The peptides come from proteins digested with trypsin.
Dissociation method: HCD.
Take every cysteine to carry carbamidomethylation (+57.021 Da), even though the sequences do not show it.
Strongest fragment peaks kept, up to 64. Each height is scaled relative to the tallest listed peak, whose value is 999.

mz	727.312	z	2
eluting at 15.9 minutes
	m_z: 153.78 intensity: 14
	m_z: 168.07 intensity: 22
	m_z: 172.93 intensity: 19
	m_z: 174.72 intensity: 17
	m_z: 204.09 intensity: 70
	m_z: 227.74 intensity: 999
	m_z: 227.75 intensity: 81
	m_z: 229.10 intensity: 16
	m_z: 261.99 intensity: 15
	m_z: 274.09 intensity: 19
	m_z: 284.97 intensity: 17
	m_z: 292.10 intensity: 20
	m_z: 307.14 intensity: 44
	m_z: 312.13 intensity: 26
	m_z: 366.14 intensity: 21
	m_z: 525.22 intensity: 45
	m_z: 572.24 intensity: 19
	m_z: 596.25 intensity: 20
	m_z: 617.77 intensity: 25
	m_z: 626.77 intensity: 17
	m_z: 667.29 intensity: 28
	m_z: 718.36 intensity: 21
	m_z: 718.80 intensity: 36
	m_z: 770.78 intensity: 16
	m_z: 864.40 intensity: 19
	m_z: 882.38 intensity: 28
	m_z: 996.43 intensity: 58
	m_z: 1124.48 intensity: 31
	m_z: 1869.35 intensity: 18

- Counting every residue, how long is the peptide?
  Residues: 13.

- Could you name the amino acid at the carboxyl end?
  That is lysine (K).

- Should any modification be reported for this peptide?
  None.

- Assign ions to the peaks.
  307.14 y(2)+, 525.22 y(4)+, 596.25 y(5)+, 667.29 y(6)+, 882.38 y(8)+, 996.43 y(9)+, 1124.48 y(10)+, 626.77 y(11)++, 572.24 b(5)+, 617.77 y(11)-H2O++, 312.13 b(3)-H2O+, 718.80 p-NH3++

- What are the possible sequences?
  NSQQNSQAASMCK
ID confidence: very strong

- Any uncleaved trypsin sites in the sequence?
  No.

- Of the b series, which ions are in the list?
  b5.

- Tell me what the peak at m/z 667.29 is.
  At m/z 667.29 the ion is y(6)+, which denotes the last 6 residues (AASMCK), charge 1+.